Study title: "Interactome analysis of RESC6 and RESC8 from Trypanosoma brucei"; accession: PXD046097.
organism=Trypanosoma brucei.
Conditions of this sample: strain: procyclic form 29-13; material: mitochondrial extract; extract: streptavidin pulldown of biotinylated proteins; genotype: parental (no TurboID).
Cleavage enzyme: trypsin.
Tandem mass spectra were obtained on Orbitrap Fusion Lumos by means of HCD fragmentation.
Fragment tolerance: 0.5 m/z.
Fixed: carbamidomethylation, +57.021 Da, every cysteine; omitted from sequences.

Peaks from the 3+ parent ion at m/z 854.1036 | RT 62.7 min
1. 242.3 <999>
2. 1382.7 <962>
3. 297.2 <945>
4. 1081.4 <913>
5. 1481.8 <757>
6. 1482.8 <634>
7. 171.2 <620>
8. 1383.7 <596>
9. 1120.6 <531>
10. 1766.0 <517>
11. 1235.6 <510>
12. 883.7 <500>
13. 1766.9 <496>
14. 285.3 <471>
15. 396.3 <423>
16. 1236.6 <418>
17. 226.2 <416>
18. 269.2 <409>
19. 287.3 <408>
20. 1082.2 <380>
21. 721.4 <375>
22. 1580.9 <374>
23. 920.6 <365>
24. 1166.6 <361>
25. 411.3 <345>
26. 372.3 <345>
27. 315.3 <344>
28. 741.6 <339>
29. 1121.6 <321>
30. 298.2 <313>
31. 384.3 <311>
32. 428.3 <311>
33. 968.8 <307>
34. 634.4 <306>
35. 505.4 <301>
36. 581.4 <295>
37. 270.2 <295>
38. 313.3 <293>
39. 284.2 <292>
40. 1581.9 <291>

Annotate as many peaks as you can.
171.2: b2 | 242.3: b3 | 313.3: b4 | 505.4: y4 | 634.4: y5 | 741.6: y13++ | 883.7: y16++ | 920.6: y8 | 968.8: y18++ | 1081.4: y21++ | 1120.6: y10 | 1235.6: y11 | 1236.6: y11 13C | 1382.7: y12 | 1383.7: y12 13C | 1481.8: y13 | 1482.8: y13 13C | 1580.9: y14 | 1581.9: y14 13C | 1766.0: y16 | 1766.9: y16 13C

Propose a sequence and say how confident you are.
1. GLAASPGAAVGQVVFDAESAKEWSGR (99%)

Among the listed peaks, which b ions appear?
b2, b3 and b4.

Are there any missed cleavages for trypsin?
No cut occurred after K21, so the count is 1.

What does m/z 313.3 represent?
m/z 313.3 is b4: the first 4 residues (GLAA), charge 1+.